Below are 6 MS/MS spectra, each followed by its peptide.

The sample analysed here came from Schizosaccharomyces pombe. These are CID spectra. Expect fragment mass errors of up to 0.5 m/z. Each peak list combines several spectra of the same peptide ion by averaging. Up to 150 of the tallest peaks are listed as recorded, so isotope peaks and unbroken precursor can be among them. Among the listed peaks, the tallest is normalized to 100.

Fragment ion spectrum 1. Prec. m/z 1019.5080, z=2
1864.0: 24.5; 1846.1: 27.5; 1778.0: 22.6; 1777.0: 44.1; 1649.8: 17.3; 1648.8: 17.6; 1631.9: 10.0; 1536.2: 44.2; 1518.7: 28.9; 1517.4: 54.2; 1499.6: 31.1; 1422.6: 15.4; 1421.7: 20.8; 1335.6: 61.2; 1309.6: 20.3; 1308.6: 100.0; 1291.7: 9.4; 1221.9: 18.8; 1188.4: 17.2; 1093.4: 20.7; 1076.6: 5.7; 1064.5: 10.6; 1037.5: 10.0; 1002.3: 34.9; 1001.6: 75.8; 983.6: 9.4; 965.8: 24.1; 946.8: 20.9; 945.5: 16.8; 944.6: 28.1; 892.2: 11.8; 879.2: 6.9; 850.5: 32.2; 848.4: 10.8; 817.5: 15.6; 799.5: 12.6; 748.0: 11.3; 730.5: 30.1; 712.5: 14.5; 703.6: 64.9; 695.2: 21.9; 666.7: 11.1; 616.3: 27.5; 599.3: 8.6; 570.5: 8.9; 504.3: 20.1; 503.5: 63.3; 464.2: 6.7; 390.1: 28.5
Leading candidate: DTSAELLSQQDFSILQSR 99%
Modified residues: none
Matched intensity: 63%
Protein match: Uncharacterized protein C24C9.04 (SPAC24C9.04, O13964)
Position in protein: 9-26
Organism: Schizosaccharomyces pombe
Order not fixed by the main ion series: D1-L6
Peak labels: [(390.1, "y3"), (503.5, "y4"), (599.3, "b6-H2O"), (616.3, "y5"), (703.6, "y6"), (712.5, "b7-H2O"), (730.5, "b7"), (799.5, "b8-H2O"), (817.5, "b8"), (850.5, "y7"), (965.8, "y8"), (1076.6, "y9-NH3"), (1093.4, "y9"), (1188.4, "b11"), (1221.9, "y10"), (1291.7, "y11-NH3"), (1308.6, "y11"), (1309.6, "y11 M+1"), (1335.6, "b12"), (1421.7, "y12"), (1518.7, "b14-NH3"), (1631.9, "b15-NH3"), (1648.8, "b15"), (1649.8, "b15 M+1"), (1777.0, "b16"), (1778.0, "b16 M+1"), (1846.1, "b17-H2O"), (1864.0, "b17")]

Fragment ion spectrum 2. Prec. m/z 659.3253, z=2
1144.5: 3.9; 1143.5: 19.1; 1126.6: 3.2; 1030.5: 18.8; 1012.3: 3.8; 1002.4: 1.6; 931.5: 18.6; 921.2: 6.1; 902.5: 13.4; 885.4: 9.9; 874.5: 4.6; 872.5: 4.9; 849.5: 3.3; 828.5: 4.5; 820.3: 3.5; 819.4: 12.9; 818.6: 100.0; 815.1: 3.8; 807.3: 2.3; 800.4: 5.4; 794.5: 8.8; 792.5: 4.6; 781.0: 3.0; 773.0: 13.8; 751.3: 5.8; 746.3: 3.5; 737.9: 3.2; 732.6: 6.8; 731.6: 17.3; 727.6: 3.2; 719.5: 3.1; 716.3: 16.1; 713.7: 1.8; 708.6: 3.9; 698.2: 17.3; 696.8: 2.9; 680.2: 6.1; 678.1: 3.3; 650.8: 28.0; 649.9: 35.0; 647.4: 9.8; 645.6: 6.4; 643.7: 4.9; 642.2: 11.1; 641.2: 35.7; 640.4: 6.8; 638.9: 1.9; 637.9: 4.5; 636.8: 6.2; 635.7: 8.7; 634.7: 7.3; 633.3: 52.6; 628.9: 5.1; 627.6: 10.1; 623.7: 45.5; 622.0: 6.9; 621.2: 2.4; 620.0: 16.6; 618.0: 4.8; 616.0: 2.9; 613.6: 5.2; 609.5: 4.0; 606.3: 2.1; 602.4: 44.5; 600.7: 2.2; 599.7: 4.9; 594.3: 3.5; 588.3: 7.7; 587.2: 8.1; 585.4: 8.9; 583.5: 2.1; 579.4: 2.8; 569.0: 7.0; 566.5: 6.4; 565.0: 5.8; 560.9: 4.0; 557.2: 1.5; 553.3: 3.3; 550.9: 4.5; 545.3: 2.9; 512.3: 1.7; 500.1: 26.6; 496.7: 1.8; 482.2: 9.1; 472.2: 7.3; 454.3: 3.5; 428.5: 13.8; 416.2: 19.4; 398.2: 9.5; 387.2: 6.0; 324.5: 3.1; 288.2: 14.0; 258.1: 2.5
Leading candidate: AADEISEWQIR 99%
Modified residues: none
Matched intensity: 52%
Protein match: COX assembly mitochondrial protein 2 (cmc2, G2TRU5)
Position in protein: 60-70
Organism: Schizosaccharomyces pombe
Order not fixed by the main ion series: A2-D3
Peak labels: [(258.1, "b3"), (288.2, "y2"), (387.2, "b4"), (398.2, "y3-H2O"), (416.2, "y3"), (482.2, "b5-H2O"), (500.1, "b5"), (585.4, "y4-NH3"), (587.2, "b6"), (602.4, "y4"), (623.7, "y10++"), (649.9, "prec-H2O++"), (698.2, "b7-H2O"), (716.3, "b7"), (731.6, "y5"), (732.6, "y5 M+1"), (800.4, "y6-H2O"), (818.6, "y6"), (819.4, "y6 M+1"), (902.5, "b8"), (931.5, "y7"), (1030.5, "b9"), (1126.6, "b10-NH3"), (1143.5, "b10"), (1144.5, "b10 M+1")]

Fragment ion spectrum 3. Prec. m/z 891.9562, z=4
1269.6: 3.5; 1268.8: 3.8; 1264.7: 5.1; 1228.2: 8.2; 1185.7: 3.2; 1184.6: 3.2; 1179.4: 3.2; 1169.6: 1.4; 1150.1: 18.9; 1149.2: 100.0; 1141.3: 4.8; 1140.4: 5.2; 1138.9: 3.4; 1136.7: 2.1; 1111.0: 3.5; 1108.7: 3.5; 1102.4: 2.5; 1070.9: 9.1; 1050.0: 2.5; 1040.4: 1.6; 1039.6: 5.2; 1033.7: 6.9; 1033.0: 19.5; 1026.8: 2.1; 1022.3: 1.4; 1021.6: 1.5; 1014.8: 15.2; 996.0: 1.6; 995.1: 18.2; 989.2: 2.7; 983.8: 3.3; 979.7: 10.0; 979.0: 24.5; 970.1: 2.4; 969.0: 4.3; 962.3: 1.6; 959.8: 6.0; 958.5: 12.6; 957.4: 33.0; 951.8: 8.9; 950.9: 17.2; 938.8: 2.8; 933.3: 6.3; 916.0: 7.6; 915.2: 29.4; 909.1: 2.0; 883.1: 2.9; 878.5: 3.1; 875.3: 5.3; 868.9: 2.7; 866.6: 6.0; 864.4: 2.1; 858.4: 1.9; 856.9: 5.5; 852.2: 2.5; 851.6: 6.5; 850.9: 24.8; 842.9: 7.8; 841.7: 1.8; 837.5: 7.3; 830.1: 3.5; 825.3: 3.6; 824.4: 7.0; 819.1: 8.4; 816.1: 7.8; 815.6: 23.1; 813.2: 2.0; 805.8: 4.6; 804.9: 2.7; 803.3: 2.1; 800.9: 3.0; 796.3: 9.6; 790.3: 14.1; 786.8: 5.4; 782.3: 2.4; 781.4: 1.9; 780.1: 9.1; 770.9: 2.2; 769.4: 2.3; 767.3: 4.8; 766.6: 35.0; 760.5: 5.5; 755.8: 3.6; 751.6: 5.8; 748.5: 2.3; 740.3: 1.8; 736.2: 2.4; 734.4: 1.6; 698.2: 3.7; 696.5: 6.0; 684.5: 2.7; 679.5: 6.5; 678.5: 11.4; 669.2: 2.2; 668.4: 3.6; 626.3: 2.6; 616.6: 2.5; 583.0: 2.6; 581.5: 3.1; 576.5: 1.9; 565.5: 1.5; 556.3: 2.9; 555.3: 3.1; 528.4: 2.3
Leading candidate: ELLLNIGSAGAASAPTAAGAGAAAPAEAAEEEKKEEAK 99%
Modified residues: none
Matched intensity: 55%
Protein match: Large ribosomal subunit protein P1C (rpp103, Q9UU78)
Position in protein: 57-94
Organism: Schizosaccharomyces pombe
Order not fixed by the main ion series: E1-L3, N5-I6, G7-A11, P15-A17, G21-A22, P25-K38
Peak labels: [(678.5, "b6-H2O"), (696.5, "b6"), (766.6, "y24+++"), (780.1, "y14++"), (790.3, "y25+++"), (815.6, "y15++"), (819.1, "y26+++"), (850.9, "y16++"), (915.2, "y18++"), (950.9, "y19++"), (957.4, "y32+++"), (979.0, "y20++"), (995.1, "y33+++ or b24-H2O++"), (1014.8, "y21++"), (1033.0, "y34+++"), (1039.6, "b11"), (1040.4, "b11 M+1"), (1070.9, "y35+++"), (1149.2, "y24++"), (1228.2, "y26++"), (1268.8, "b14")]

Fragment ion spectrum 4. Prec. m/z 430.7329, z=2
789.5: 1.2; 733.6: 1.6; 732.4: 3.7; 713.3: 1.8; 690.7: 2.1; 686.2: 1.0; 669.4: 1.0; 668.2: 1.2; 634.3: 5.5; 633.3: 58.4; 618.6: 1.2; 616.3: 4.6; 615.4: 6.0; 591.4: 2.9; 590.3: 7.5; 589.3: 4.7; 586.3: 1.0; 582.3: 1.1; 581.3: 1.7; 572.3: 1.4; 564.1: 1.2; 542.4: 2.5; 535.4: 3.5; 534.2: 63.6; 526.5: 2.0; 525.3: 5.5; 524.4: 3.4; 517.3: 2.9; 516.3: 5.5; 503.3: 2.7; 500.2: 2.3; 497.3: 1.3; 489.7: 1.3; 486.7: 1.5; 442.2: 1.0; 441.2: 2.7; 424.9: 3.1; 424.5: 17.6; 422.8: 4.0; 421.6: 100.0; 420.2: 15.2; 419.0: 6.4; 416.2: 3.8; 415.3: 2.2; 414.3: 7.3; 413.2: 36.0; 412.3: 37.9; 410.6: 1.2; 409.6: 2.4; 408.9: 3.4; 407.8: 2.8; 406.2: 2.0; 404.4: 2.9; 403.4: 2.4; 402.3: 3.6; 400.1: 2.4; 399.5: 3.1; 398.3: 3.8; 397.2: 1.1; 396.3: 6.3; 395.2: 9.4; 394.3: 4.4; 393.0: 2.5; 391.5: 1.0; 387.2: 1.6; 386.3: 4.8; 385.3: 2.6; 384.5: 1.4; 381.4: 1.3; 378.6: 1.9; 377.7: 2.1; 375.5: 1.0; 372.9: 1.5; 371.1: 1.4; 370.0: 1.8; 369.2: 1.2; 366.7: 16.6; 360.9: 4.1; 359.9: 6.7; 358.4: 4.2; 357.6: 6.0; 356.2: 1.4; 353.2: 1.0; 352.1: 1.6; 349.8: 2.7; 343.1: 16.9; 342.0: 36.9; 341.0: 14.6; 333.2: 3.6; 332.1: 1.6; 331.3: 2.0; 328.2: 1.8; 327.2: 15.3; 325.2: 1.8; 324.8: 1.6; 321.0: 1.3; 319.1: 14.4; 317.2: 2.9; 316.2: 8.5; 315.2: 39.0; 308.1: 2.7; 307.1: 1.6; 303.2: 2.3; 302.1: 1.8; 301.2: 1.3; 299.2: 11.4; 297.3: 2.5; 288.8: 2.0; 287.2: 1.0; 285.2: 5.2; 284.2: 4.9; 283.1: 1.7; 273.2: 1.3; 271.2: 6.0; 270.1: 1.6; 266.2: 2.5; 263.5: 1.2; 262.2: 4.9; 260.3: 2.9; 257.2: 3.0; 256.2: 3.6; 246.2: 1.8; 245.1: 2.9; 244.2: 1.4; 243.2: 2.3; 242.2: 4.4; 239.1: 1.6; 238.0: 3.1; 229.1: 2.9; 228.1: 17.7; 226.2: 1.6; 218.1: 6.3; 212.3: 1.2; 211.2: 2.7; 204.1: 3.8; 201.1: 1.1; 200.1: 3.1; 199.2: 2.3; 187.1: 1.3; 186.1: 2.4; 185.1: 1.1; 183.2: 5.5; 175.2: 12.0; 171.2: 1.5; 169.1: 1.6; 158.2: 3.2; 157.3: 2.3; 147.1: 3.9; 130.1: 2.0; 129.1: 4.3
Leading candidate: AGVVNTGSR 99%
Modified residues: none
Matched intensity: 41%
Protein match: 5-aminolevulinate synthase, mitochondrial (hem1, O14092)
Position in protein: 79-87
Organism: Schizosaccharomyces pombe
Order not fixed by the main ion series: none
Peak labels: [(129.1, "b2"), (175.2, "y1"), (200.1, "a3"), (228.1, "b3"), (245.1, "y2-NH3"), (262.2, "y2"), (299.2, "a4"), (319.1, "y3"), (327.2, "b4"), (366.7, "y7++"), (395.2, "y8++"), (420.2, "y4"), (421.6, "prec-H2O++"), (441.2, "b5"), (442.2, "b5 M+1"), (534.2, "y5"), (633.3, "y6"), (634.3, "y6 M+1"), (732.4, "y7"), (733.6, "y7 M+1")]

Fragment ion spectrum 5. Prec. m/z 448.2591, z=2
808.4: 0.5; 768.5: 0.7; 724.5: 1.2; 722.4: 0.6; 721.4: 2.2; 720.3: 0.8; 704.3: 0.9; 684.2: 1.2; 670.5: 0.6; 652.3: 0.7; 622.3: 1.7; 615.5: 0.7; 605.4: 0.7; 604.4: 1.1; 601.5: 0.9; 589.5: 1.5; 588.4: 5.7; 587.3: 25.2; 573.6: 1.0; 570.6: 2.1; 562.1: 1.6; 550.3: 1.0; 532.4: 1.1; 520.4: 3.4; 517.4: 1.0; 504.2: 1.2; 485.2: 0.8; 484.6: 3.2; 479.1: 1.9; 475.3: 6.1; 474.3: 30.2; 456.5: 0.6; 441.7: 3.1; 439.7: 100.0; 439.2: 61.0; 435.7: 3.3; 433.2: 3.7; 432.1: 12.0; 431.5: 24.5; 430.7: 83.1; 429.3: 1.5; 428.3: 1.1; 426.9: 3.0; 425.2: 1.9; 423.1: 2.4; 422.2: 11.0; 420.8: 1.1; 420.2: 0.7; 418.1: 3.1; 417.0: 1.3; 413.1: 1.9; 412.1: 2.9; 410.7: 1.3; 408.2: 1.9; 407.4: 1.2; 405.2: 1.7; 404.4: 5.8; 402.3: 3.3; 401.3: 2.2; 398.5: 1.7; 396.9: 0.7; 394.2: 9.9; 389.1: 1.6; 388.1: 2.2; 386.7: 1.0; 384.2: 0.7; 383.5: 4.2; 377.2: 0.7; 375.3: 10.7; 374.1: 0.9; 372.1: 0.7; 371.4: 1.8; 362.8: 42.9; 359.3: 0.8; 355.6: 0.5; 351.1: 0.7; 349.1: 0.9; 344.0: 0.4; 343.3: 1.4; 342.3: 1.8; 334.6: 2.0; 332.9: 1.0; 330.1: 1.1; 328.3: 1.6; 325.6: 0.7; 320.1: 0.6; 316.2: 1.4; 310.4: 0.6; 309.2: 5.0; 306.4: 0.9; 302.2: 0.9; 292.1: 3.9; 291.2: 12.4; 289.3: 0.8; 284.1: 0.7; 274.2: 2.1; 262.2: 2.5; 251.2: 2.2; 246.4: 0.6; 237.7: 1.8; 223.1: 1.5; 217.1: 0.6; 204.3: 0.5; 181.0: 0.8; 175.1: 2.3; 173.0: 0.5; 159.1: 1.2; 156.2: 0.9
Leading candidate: GNHIVTVR 99%
Modified residues: none
Matched intensity: 40%
Protein match: Large ribosomal subunit protein mL49 (img2, Q10139)
Position in protein: 90-97
Organism: Schizosaccharomyces pombe
Order not fixed by the main ion series: G1-N2
Peak labels: [(175.1, "y1"), (274.2, "y2"), (291.2, "b3-H2O"), (309.2, "b3"), (362.8, "y6++"), (375.3, "y3"), (394.2, "a4"), (422.2, "b4"), (423.1, "b4 M+1"), (439.2, "prec-H2O++"), (474.3, "y4"), (475.3, "y4 M+1"), (587.3, "y5"), (588.4, "y5 M+1"), (721.4, "b7"), (722.4, "b7 M+1")]

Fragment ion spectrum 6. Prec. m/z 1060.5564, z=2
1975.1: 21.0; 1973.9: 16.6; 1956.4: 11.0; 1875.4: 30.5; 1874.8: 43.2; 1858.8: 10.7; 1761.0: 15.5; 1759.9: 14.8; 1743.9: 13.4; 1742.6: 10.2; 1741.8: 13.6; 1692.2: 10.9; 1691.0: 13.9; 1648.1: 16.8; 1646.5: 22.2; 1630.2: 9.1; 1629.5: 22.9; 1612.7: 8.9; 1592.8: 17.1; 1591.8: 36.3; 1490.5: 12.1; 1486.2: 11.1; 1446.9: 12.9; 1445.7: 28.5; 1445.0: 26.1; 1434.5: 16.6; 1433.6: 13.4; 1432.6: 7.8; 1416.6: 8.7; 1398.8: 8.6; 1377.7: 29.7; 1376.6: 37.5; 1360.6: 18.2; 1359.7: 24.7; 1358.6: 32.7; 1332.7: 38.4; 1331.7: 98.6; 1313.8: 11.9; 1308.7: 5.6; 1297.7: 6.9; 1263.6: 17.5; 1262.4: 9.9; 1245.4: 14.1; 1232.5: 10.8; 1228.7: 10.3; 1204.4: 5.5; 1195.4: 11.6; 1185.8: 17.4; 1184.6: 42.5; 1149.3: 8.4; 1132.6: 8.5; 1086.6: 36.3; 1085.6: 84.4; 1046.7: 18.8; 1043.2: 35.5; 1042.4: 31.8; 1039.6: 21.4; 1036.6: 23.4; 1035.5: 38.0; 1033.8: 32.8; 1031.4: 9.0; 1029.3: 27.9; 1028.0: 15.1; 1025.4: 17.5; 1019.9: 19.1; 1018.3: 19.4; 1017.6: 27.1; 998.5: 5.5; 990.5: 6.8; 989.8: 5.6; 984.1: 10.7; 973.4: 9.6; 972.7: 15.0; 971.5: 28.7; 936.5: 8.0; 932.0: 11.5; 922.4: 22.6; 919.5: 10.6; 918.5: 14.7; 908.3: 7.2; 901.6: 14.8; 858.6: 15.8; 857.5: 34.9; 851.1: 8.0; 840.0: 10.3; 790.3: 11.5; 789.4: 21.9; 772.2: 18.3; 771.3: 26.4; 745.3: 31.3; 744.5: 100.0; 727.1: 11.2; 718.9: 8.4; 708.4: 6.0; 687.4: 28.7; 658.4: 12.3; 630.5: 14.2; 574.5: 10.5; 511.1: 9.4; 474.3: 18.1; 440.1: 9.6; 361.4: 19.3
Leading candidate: ESNVVM(ox)IFVNNIGGGVLDVK 99%
Modified residues: oxidation on M6
Matched intensity: 53%
Protein match: Uncharacterized alpha-1,2-galactosyltransferase C637.06 (SPAC637.06, P78817)
Position in protein: 72-91
Organism: Schizosaccharomyces pombe
Order not fixed by the main ion series: E1-V4, M6-I7, G15-V16
Peak labels: [(474.3, "y4"), (630.5, "y6"), (687.4, "y7"), (744.5, "y8"), (771.3, "b7-H2O"), (789.4, "b7"), (790.3, "b7 M+1"), (857.5, "y9"), (858.6, "y9 M+1"), (908.3, "a8"), (918.5, "b8-H2O"), (936.5, "b8"), (971.5, "y10"), (1035.5, "b9"), (1036.6, "b9 M+1"), (1085.6, "y11"), (1086.6, "y11 M+1"), (1132.6, "b10-NH3"), (1184.6, "y12"), (1263.6, "b11"), (1331.7, "y13"), (1332.7, "y13 M+1"), (1358.6, "b12-H2O"), (1359.7, "b12-H2O M+1"), (1376.6, "b12"), (1377.7, "b12 M+1"), (1416.6, "b13-NH3"), (1433.6, "b13"), (1591.8, "y15"), (1592.8, "y15 M+1"), (1691.0, "y16"), (1692.2, "y16 M+1"), (1741.8, "b17-H2O"), (1759.9, "b17"), (1761.0, "b17 M+1"), (1874.8, "b18"), (1973.9, "b19"), (1975.1, "b19 M+1")]